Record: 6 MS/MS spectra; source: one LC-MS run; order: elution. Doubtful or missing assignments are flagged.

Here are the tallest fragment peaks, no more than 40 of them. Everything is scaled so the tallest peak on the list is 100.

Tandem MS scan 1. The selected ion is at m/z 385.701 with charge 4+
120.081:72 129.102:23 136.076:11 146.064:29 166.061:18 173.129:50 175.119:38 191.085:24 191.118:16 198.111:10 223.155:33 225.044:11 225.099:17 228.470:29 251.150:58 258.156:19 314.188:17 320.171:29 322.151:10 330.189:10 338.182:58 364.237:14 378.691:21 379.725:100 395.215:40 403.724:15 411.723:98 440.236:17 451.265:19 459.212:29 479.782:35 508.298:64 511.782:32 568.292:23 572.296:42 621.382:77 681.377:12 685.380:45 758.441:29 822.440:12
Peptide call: AFSHTPAFIQHQR
Conf.: 90%
Identified fragments: 175.119 = y1+ | 440.236 = y3+ | 568.292 = y4+ | 681.377 = y5+ | 191.118 = a2+ | 120.081 = immonium F
Further peaks fit a co-eluting peptide: MSIHLIHM[+15.9949]R (3+, m/z 385.20): 459.212 = y3+ | 572.296 = y4+ | 685.380 = y5+ | 822.440 = y6+

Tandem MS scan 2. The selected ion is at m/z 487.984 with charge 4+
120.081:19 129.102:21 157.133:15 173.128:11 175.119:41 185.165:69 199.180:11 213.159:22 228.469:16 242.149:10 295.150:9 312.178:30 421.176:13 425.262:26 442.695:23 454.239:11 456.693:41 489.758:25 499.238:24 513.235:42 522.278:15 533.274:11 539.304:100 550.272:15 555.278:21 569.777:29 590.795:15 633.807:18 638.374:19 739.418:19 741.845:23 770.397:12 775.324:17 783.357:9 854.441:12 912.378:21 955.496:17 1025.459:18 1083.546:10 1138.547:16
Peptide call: LSSSSHPGSEAPESNGLHR
Conf.: 60%
Identified fragments: 175.119 = y1+ | 312.178 = y2+ | 425.262 = y3+ | 555.278 = y10++ | 295.150 = y2-NH3+ | 173.128 = a2+
Further peaks fit a co-eluting peptide: VLATEDRSDHLIQTDTVNLHR (5+, m/z 487.46): 213.159 = b2+ | 539.304 = y4+ | 638.374 = y5+ | 739.418 = y6+ | 955.496 = y8+

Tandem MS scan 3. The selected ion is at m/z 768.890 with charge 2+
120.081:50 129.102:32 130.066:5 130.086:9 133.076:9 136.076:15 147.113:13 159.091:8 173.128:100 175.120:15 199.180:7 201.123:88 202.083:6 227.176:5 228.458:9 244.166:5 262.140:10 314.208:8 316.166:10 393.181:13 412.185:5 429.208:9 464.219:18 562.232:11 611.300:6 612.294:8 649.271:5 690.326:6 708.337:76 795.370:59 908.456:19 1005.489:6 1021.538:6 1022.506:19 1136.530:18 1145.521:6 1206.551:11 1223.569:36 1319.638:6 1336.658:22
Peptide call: TVLSNNLSPFAMDK
Conf.: 99%
Identified fragments: 147.113 = y1+ | 262.140 = y2+ | 393.181 = y3+ | 464.219 = y4+ | 708.337 = y6+ | 795.370 = y7+ | 908.456 = y8+ | 1022.506 = y9+ | 1223.569 = y11+ | 612.294 = y11++ | 1336.658 = y12+ | 201.123 = b2+ | 314.208 = b3+ | 129.102 = y1-H2O+ | 130.086 = y1-NH3+ | 690.326 = y6-H2O+ | 1206.551 = y11-NH3+ | 1319.638 = y12-NH3+ | 173.128 = a2+ | 202.083 = internal SN | 316.166 = internal PFA | 429.208 = internal LSNN | 562.232 = internal PFAMD | 120.081 = immonium F

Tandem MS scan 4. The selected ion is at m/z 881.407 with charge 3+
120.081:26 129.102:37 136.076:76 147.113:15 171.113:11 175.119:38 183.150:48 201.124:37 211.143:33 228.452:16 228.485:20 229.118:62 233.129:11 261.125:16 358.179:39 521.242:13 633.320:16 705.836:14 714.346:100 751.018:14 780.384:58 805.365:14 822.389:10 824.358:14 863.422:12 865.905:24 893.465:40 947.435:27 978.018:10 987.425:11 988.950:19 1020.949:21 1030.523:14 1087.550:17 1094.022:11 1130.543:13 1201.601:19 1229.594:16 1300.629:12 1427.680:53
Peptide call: VEYPIM[+15.9949]YSTDPENGHIFNCIQR
Conf.: 99%
Identified fragments: 175.119 = y1+ | 633.320 = y5+ | 780.384 = y6+ | 893.465 = y7+ | 1030.523 = y8+ | 1087.550 = y9+ | 1201.601 = y10+ | 1427.680 = y12+ | 714.346 = y12++ | 822.389 = y14++ | 865.905 = y15++ | 947.435 = y16++ | 1020.949 = y17++ | 751.018 = y19+++ | 805.365 = y20+++ | 229.118 = b2+ | 705.836 = y12-NH3++ | 988.950 = y17-CH4SO++ | 201.124 = a2+ | 183.150 = internal PI-CO | 211.143 = internal PI | 233.129 = internal YP-CO | 261.125 = internal YP | 358.179 = internal PIM[+15.9949] | 521.242 = internal YPIM[+15.9949] | 120.081 = immonium F | 136.076 = immonium Y

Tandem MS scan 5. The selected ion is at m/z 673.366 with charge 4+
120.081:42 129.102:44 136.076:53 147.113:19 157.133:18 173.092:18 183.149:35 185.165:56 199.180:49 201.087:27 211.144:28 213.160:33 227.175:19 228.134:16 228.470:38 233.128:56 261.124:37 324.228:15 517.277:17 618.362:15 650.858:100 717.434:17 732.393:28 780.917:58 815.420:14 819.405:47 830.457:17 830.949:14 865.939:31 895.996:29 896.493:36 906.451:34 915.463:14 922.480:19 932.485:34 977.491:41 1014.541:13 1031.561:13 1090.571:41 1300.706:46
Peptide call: AENPGGPPVLVVPYPILASGETAKEGK
Conf.: 90%
Identified fragments: 147.113 = y1+ | 906.451 = y9+ | 977.491 = y10+ | 1090.571 = y11+ | 1300.706 = y13+ | 650.858 = y13++ | 732.393 = y14++ | 780.917 = y15++ | 830.457 = y16++ | 201.087 = b2+ | 819.405 = b9+ | 932.485 = b10+ | 1031.561 = b11+ | 129.102 = y1-H2O+ | 915.463 = b10-NH3+ | 1014.541 = b11-NH3+ | 173.092 = a2+ | 183.149 = internal PI-CO | 185.165 = internal VL-CO | 199.180 = internal IL-CO | 211.144 = internal PI | 213.160 = internal VL | 227.175 = internal IL | 233.128 = internal PY-CO | 261.124 = internal PY | 324.228 = internal PIL | 136.076 = immonium Y

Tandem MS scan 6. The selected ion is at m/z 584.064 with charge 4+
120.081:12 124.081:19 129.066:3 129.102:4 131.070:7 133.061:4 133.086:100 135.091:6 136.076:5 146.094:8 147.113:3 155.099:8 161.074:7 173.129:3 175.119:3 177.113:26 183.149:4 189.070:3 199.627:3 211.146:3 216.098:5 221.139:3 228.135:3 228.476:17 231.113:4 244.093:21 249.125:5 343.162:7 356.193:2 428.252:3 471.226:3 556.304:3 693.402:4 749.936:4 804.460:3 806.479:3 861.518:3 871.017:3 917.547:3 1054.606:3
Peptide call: GMEFEGAIIALFHLLATRTDK
Conf.: 90%
Identified fragments: 147.113 = y1+ | 804.460 = y7+ | 917.547 = y8+ | 1054.606 = y9+ | 693.402 = y12++ | 749.936 = y13++ | 806.479 = y14++ | 189.070 = b2+ | 129.102 = y1-H2O+ | 861.518 = y16-H2O++ | 161.074 = a2+ | 120.081 = immonium F

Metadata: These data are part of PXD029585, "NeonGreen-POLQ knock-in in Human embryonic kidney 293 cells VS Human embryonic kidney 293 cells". Source species: Homo sapiens. Conditions of this sample: strain: HEK-293T; material: nuclear extract; extract: mNeonGreen-Trap immunoprecipitation. Enzyme used for proteolysis: trypsin. Fragmentation: HCD; instrument: Orbitrap Exploris 480.